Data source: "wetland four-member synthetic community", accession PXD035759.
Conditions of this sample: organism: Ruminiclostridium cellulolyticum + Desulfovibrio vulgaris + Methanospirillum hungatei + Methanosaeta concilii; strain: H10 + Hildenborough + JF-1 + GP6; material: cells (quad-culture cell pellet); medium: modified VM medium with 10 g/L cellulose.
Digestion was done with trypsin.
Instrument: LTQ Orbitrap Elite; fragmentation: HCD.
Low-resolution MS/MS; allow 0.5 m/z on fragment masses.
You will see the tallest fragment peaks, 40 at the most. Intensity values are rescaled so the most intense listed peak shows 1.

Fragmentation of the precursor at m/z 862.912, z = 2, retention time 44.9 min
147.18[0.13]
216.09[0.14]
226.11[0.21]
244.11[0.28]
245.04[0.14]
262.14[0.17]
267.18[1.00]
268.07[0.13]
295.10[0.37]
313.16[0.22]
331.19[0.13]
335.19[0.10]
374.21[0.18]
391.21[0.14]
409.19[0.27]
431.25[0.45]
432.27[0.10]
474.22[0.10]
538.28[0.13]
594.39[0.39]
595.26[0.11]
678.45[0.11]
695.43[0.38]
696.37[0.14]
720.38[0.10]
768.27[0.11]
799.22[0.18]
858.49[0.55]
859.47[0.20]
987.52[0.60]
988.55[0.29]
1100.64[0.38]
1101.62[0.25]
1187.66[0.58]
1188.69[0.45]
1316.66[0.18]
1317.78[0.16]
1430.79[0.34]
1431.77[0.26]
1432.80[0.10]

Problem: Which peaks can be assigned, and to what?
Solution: y1 +K (147.18) | y3 +NL (374.21) | y4 +G (431.25) | y5 +Y (594.39) | y6 +T (695.43) | y7 +Y (858.49) | y8 +E (987.52) | y9 +L (1100.64) | y10 +S (1187.66) | y11 +E (1316.66) | y12 +N (1430.79) | b2 +FF (295.10) | b3 +N (409.19) | b4 +E (538.28) | y6-NH3 (678.45) | b3-H2O (391.21) | b6-H2O (720.38) | a2 (267.18) | y4 M+1 (432.27) | y5 M+1 (595.26) | y6 M+1 (696.37) | y7 M+1 (859.47) | y8 M+1 (988.55) | y9 M+1 (1101.62) | y10 M+1 (1188.69) | y11 M+1 (1317.78) | y12 M+1 (1431.77)

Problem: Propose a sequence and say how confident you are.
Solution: FFNESLEYTYGNLK
Chance of being right: 0.99
Lower-ranked matches: none close

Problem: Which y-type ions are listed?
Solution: y1, y3, y4, y5, y6, y7, y8, y9, y10, y11 and y12.